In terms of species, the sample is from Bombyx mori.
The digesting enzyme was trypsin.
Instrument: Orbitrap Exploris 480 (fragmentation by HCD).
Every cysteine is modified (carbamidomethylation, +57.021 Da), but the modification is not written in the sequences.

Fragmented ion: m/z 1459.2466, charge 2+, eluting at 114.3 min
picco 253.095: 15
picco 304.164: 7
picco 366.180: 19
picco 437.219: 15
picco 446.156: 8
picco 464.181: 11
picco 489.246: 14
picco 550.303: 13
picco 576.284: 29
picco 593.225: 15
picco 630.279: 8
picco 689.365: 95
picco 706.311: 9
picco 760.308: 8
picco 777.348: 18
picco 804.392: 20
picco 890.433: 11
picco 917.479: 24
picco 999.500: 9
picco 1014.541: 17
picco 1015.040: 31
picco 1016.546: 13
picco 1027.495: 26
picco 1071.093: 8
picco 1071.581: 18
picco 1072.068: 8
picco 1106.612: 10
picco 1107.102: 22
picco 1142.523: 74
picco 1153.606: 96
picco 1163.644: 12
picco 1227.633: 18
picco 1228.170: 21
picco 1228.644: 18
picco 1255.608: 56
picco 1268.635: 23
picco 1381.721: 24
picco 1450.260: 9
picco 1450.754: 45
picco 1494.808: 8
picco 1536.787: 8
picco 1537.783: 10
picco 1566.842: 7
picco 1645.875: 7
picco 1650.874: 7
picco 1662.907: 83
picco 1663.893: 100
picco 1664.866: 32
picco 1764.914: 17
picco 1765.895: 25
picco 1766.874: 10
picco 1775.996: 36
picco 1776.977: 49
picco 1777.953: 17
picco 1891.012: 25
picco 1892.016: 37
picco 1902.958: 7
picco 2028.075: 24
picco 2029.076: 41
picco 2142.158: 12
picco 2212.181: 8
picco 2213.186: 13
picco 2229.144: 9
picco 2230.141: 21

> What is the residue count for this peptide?
26 amino acid residues.

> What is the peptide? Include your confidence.
1) FSNDEIALHDLPAIIDHVLDISGQER: 99%

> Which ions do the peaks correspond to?
253.095 → HD internal
304.164 → y2
366.180 → LHD internal
437.219 → ALHD internal
446.156 → SNDE internal
464.181 → b4
489.246 → y4
576.284 → y5
593.225 → b5
689.365 → y6
706.311 → b6
777.348 → b7
804.392 → y7
890.433 → b8
917.479 → y8
999.500 → a9
1014.541 → y18 2+
1015.040 → y18 2+ 13C
1016.546 → y9
1027.495 → b9
1142.523 → b10
1153.606 → y10
1255.608 → b11
1268.635 → y11
1381.721 → y12
1450.260 → p-H2O 2+
1494.808 → y13
1536.787 → b14
1537.783 → b14 13C
1645.875 → y15-NH3
1662.907 → y15
1764.914 → b16
1775.996 → y16
1891.012 → y17
1892.016 → y17 13C
2028.075 → y18
2029.076 → y18 13C
2212.181 → y20
2213.186 → y20 13C
2229.144 → b20
2230.141 → b20 13C

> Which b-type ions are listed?
b4, b5, b6, b7, b8, b9, b10, b11, b14, b16 and b20.

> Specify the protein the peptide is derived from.
Egg-specific protein (693022, Q17219), residues 296 to 321.